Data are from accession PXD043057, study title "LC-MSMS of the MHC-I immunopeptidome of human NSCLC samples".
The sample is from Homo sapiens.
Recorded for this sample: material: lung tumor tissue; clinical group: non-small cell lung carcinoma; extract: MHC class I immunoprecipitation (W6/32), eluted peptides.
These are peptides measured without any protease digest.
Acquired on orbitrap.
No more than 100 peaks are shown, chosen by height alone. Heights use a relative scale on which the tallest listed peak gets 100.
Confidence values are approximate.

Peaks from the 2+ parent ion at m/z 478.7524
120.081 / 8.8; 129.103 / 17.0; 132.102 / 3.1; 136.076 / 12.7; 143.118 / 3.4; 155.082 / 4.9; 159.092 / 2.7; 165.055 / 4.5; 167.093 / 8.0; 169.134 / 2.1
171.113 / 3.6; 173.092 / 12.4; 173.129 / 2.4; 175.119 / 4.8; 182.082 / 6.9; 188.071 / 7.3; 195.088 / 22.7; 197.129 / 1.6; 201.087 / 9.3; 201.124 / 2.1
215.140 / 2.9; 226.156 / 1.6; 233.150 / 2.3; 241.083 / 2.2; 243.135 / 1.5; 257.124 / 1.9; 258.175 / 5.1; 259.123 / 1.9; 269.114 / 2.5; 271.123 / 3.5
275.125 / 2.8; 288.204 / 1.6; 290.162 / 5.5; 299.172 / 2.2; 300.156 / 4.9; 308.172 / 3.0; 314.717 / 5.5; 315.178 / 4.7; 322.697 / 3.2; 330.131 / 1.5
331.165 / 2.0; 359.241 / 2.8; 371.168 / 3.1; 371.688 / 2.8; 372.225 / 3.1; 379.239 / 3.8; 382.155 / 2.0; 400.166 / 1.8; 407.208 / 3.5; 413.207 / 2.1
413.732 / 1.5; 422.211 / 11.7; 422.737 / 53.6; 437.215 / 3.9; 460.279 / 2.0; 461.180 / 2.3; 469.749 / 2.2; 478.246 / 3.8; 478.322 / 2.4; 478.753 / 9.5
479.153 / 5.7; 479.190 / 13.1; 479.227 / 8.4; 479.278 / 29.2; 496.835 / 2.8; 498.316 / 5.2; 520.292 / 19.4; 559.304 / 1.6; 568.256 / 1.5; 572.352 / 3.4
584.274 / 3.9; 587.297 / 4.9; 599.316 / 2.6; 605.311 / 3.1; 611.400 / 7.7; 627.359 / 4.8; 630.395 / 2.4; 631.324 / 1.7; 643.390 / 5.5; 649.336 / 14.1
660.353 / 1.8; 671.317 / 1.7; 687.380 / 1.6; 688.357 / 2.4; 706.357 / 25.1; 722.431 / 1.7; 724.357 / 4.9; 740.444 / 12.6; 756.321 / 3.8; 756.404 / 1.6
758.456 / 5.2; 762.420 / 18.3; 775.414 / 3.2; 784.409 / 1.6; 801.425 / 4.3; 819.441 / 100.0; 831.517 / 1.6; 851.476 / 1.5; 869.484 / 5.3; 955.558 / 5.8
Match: HGLEMRTI 99%
Modifications: none
Molecular formula: C40H69N13O12S
Calculated monoisotopic mass: 955.4909 Da
Precursor mass error: -0.7 ppm
Backbone bonds with an ion: 7 of 7
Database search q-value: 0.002
Residues the ladder does not order: none
Annotated peaks:
| m/z | ion |
|---|---|
| 132.102 | y1 |
| 143.118 | GL-CO internal |
| 167.093 | a2 |
| 171.113 | GL internal |
| 195.088 | b2 |
| 215.140 | y2-H2O |
| 233.150 | y2 |
| 243.135 | LE internal |
| 290.162 | b3-H2O |
| 300.156 | GLE internal |
| 308.172 | b3 |
| 372.225 | y3-NH3 |
| 413.207 | b7^2+ |
| 437.215 | b4 |
| 469.749 | precursor-H2O^2+ |
| 478.753 | precursor^2+ |
| 520.292 | y4 |
| 568.256 | b5 |
| 631.324 | y5-H2O |
| 649.336 | y5 |
| 724.357 | b6 |
| 762.420 | y6 |
| 801.425 | y7-H2O |
| 819.441 | y7 |